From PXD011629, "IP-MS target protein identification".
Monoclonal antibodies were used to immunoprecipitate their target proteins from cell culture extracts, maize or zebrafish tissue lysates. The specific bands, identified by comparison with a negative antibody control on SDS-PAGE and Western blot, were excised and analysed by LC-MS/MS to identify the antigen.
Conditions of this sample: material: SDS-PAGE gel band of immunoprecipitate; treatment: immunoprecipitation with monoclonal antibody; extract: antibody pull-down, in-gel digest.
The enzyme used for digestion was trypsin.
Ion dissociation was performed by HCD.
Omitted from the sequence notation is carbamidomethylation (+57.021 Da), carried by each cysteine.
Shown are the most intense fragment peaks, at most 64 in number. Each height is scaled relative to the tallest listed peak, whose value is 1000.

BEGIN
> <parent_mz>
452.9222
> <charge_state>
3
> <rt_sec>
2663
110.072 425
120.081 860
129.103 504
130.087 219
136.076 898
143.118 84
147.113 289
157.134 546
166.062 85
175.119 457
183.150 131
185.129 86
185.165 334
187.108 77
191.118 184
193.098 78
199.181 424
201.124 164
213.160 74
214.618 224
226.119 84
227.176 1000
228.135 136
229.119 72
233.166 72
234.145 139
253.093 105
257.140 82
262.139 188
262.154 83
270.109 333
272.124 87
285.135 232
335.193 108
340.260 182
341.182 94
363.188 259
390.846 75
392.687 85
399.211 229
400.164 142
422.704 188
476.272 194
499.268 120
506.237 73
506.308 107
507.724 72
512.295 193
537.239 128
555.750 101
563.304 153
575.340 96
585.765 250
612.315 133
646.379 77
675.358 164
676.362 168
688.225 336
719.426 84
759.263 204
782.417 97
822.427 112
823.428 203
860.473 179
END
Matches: {"VIFHDVAVLTDK": "very strong"}
Formula: C63H101N15O18; Error: -0.1 ppm; Explained intensity: 31%; Bonds covered: 10 of 11; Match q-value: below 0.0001; From protein: Xyloside xylosyltransferase 1 (XXYLT1, Q8NBI6); Protein positions: 169-180
Fragment matches:
147.113 → y1
262.139 → y2
363.188 → y3
476.272 → y4
575.340 → y5
646.379 → y6
860.473 → y8
499.268 → y9++
213.160 → b2
612.315 → b5
782.417 → b7
129.103 → y1-H2O
130.087 → y1-NH3
185.165 → a2
400.164 → int FHD
110.072 → immonium H
120.081 → immonium F